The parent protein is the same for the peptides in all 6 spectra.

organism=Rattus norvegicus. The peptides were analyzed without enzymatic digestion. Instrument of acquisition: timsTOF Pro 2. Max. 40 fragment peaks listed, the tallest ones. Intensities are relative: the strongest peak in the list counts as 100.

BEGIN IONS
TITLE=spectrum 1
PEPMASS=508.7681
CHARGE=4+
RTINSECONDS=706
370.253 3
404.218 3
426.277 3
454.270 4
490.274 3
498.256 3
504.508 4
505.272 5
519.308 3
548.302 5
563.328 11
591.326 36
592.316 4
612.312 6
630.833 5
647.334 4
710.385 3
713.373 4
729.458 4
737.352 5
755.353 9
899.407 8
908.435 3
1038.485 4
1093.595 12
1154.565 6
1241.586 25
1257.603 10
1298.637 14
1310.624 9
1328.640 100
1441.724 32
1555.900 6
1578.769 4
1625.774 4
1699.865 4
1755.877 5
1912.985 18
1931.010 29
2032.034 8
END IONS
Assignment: TPRVHISSVRSGYSTARSA
Match confidence: 0.99
Explained peaks: y4+ at 404.22, a4+ at 426.28, b4+ at 454.27, int. PRVH at 490.27, p-NH3++++ at 504.51, y5+ at 505.27, a5+ at 563.33, b5+ at 591.33, y12-H2O++ at 612.31, b12-NH3++ at 630.83, y7-H2O+ at 737.35, y7+ at 755.35, y9+ at 899.41, y10-NH3+ at 1038.49, y11+ at 1154.57, y12+ at 1241.59, y13-H2O+ at 1310.62, y13+ at 1328.64, y14+ at 1441.72, y15+ at 1578.77, b16+ at 1699.87, y18-H2O+ at 1912.99, y18+ at 1931.01, p+ at 2032.03

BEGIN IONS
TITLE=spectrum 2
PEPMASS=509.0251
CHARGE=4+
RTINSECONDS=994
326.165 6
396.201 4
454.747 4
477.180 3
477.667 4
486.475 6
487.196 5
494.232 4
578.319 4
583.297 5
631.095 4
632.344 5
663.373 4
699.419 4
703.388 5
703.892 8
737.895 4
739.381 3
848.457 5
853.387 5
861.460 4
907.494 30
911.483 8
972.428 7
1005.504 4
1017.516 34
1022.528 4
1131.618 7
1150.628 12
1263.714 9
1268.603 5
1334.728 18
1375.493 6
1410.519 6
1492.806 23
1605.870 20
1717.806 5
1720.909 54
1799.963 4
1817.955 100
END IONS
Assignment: SKPDLSAALKDIRAQYEK
Match confidence: 0.99
Explained peaks: int. PDL at 326.17, y10++ at 632.34, y12++ at 703.39, y13-H2O++ at 737.90, y7+ at 907.49, y8-NH3+ at 1005.50, y8+ at 1022.53, y9+ at 1150.63, y10+ at 1263.71, y11+ at 1334.73, y13+ at 1492.81, y14+ at 1605.87, y15+ at 1720.91, y16-H2O+ at 1799.96, y16+ at 1817.96

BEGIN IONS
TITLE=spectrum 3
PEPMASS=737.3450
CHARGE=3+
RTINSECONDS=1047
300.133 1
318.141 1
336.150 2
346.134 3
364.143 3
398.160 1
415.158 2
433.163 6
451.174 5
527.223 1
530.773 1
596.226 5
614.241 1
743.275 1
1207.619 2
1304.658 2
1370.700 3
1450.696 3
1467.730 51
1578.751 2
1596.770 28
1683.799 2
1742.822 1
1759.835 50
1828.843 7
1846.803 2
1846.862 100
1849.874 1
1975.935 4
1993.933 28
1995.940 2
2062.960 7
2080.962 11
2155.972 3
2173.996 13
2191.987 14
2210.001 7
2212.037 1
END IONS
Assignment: [Acetyl]-SSFSYEPYFSTSYKRRY
Match confidence: 0.99
Explained peaks: a3+ at 336.15, b3-H2O+ at 346.13, b3+ at 364.14, b4-H2O+ at 433.16, b4+ at 451.17, y8++ at 530.77, b5-H2O+ at 596.23, b5+ at 614.24, b6+ at 743.28, y9+ at 1207.62, y11-NH3+ at 1450.70, y11+ at 1467.73, y12-H2O+ at 1578.75, y12+ at 1596.77, y13-NH3+ at 1742.82, y13+ at 1759.84, y14-H2O+ at 1828.84, y14+ at 1846.86, y15-H2O+ at 1975.94, y15+ at 1993.93, y16-H2O+ at 2062.96, y16+ at 2080.96, p+ at 2210.00

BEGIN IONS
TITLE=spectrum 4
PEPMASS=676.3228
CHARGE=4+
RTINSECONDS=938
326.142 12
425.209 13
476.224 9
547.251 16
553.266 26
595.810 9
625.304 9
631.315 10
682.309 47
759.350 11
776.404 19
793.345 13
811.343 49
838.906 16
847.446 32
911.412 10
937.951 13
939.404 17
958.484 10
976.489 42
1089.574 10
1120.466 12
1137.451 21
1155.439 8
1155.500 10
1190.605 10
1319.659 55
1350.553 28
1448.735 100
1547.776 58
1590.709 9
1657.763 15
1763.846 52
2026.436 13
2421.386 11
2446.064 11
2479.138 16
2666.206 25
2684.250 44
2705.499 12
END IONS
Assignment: TSHVQEEQSEVEETIEATKAEEAK
Match confidence: 0.99
Explained peaks: b3+ at 326.14, b4+ at 425.21, y4+ at 476.22, y5+ at 547.25, b5+ at 553.27, y11++ at 595.81, y17+++ at 631.32, b6+ at 682.31, y7+ at 776.40, b7-H2O+ at 793.35, b7+ at 811.34, y15++ at 838.91, y8+ at 847.45, a8+ at 911.41, y17-NH3++ at 937.95, b8+ at 939.40, y9-H2O+ at 958.48, y9+ at 976.49, y10+ at 1089.57, b10-H2O+ at 1137.45, b10+ at 1155.50, y11+ at 1190.61, y12+ at 1319.66, y13+ at 1448.74, y14+ at 1547.78, y16+ at 1763.85

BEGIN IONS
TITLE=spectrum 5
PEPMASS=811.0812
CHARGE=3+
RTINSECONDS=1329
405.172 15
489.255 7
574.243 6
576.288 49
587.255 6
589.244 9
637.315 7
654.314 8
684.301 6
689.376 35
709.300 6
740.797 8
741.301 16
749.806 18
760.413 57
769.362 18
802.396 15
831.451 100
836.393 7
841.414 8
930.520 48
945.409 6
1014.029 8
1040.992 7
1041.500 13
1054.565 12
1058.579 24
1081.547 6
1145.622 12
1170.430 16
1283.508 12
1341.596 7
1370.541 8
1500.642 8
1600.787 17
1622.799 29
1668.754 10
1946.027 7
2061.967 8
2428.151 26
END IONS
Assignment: GSLM[Oxidation]PSLENLDLSQVAAISNDLK
Match confidence: 0.99
Explained peaks: b4+ at 405.17, y4+ at 489.26, y5+ at 576.29, b6+ at 589.24, y6+ at 689.38, y7+ at 760.41, y8+ at 831.45, y9+ at 930.52, b9+ at 945.41, y19++ at 1014.03, b10-NH3+ at 1041.50, y10+ at 1058.58, y11+ at 1145.62, b15+ at 1600.79

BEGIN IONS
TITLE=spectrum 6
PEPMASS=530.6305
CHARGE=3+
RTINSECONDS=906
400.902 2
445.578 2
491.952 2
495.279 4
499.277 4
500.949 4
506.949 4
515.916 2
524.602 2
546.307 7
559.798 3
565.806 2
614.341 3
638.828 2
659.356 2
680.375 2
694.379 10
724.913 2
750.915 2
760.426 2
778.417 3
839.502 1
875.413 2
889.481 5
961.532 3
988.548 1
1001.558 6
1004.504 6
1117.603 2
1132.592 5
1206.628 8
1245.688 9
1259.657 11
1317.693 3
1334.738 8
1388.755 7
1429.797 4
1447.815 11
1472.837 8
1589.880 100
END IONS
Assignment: AALKDIRAQYEKLA
Match confidence: 0.99
Explained peaks: y11+++ at 445.58, b5+ at 499.28, y13+++ at 506.95, y9++ at 546.31, b10++ at 565.81, y11-NH3++ at 659.36, b12++ at 694.38, b13++ at 750.92, b8+ at 839.50, y10+ at 1206.63, b11+ at 1259.66, y11-NH3+ at 1317.69, y11+ at 1334.74, y12-H2O+ at 1429.80, y12+ at 1447.82, p+ at 1589.88

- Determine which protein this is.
  Neurofilament light polypeptide (Nefl, P19527).

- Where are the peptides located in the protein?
  SSFSYEPYFSTSYKRRY (2-18), TPRVHISSVRSGYSTARSA (21-39), GSLMPSLENLDLSQVAAISNDLK (62-84), SKPDLSAALKDIRAQYEK (251-268), AALKDIRAQYEKLA (257-270), TSHVQEEQSEVEETIEATKAEEAK (445-468).

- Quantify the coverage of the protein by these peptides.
  19% of the protein: 103 of 542 residues.